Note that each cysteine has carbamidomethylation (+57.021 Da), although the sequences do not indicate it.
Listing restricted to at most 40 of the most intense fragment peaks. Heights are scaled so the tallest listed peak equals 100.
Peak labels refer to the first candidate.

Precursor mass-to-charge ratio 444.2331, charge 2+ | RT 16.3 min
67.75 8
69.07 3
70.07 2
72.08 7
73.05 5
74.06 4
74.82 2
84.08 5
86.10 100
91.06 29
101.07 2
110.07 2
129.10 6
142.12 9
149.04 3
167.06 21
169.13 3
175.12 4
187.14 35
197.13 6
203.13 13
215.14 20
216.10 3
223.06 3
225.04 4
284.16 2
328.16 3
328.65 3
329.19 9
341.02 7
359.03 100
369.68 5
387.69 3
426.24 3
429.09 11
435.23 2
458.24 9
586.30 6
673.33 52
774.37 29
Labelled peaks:
175.12 y1
329.19 y3
458.24 y4
586.30 y5
673.33 y6
774.37 y7
387.69 y7²⁺
215.14 b2
328.16 y6-H2O²⁺
328.65 y6-NH3²⁺
197.13 b2-H2O
284.16 b3-H2O
187.14 a2
435.23 precursor-H2O²⁺
216.10 SQ internal
70.07 imm. P
74.06 imm. T
86.10 imm. L/I
101.07 imm. Q
Proposed peptide: ITSQEGPR (confidence 99%)
Mods: none; Chemical formula: C36H62N12O14; Monoisotopic mass: 886.4508 Da; Cleavages seen: 6 of 7; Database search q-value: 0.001; Protein: Mitochondrial carrier protein (WBGene00109202, A0A2A6BJV7); Species: Pristionchus pacificus; Precursor neutral mass: 886.452 Da; Order not fixed by the main ion series: G6-P7

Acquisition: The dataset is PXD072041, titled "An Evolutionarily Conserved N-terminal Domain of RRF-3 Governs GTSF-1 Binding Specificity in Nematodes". Organisms in this study: Caenorhabditis briggsae and Pristionchus pacificus. The sample: material: whole animals (gravid adults); genotype: wild type; treatment: IgG control (rabbit IgG); time: adult; extract: immunoprecipitation. The protease here was trypsin. The spectra come from Q Exactive Plus, and fragmentation was by HCD.